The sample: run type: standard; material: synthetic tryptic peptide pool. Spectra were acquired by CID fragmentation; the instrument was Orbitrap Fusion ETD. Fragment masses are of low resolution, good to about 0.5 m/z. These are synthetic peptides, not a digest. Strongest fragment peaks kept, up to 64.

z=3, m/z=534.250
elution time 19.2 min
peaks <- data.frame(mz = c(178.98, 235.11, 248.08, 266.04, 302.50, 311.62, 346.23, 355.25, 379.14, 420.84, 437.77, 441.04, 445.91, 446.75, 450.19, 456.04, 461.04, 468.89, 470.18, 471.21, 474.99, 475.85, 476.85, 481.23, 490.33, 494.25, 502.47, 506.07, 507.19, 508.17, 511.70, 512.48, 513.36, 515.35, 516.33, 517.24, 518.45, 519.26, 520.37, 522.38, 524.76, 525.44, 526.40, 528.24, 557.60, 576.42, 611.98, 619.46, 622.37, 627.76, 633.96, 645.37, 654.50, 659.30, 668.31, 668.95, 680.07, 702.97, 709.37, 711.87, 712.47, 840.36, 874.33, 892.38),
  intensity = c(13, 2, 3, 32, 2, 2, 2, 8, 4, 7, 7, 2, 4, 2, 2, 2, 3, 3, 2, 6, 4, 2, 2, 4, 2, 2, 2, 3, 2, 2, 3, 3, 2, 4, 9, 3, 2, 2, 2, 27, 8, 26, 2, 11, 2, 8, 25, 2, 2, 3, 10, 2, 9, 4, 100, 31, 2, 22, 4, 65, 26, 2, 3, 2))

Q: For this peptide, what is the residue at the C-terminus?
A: That is cysteine (C).

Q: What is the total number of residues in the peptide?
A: It contains 14 residues.

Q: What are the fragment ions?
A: 178.98 y1, 266.04 y2, 450.19 y4, 892.38 y8, 709.37 b6, 355.25 b6²⁺, 511.70 b9²⁺, 576.42 b10²⁺, 611.98 b11²⁺, 668.31 b12²⁺, 711.87 b13²⁺, 702.97 b13-H2O²⁺, 528.24 prec-H2O³⁺

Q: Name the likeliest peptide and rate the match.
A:
* RHLSQSPDTEALSC(+57.02) 99%

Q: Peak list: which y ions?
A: y1, y2, y4 and y8.